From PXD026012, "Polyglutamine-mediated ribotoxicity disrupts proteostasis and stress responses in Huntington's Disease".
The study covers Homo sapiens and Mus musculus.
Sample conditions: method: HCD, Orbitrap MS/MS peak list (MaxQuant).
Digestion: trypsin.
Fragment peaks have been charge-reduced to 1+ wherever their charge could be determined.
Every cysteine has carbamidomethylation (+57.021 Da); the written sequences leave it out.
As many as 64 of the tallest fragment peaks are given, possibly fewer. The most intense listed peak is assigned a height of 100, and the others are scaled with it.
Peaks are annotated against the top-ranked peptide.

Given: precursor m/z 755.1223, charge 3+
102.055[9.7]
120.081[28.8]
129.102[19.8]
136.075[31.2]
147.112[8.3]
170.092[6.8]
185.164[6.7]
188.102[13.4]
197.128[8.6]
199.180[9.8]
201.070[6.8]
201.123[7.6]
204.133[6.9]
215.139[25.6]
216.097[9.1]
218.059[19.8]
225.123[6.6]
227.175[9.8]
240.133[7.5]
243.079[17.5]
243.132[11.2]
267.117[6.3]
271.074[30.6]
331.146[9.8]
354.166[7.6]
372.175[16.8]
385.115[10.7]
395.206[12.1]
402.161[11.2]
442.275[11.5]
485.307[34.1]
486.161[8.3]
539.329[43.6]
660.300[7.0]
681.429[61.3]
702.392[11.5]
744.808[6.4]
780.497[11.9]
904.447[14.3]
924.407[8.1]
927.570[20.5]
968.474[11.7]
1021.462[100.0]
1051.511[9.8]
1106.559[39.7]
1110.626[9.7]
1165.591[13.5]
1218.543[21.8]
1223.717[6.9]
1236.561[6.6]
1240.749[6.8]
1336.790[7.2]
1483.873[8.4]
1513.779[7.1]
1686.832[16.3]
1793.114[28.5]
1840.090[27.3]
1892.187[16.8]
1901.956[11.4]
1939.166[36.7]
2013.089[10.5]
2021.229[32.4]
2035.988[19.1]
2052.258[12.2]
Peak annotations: y1 +K 147.11 | y4 +PQL 485.31 | y6 +PV 681.43 | y7 +V 780.50 | y8 +F 927.57 | y17 1793.11 | y18 +V 1892.19 | y19 +E 2021.23 | b2 +EI 243.13 | b3 +E 372.18 | b11 1110.63 | b12 +I 1223.72 | b13 +I 1336.79 | b14 +F 1483.87 | y1-18 129.10 | b2-18 225.12 | b3-18 354.17 | a1 102.06 | a2 215.14 | immonium F 120.08
Potential peptides:
  EIEVGGGRKAIIIFVPVPQLK (very strong, 99%)
Mods: none
Chemical formula: C106H179N27O27
Matched intensity: 35%
Bonds covered: 10 of 20
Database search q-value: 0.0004
Protein match: Small ribosomal subunit protein eS7 (RPS7, P62081)
Location: 50-70
Taxon: Homo sapiens
Observed mass: 2262.345 Da